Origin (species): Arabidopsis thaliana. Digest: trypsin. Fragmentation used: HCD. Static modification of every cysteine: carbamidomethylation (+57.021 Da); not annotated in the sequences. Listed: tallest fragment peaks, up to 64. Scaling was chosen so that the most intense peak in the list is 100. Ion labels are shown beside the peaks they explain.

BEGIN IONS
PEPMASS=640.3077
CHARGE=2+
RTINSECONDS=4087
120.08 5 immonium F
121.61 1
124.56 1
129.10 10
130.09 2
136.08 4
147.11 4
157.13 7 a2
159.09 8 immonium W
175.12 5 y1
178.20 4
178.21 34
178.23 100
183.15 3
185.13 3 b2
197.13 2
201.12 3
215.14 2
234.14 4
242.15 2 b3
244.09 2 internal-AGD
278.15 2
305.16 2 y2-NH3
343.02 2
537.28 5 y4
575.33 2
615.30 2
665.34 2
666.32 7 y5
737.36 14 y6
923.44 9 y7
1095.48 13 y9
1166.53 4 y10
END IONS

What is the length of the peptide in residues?
The peptide has 11 residues.

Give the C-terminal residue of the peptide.
R, arginine.

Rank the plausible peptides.
LAGDWAESQFR
Probability correct: 0.99

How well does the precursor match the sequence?
From the calculated m/z, 640.3069, an error of +1.2 ppm follows.

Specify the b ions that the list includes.
b2 and b3.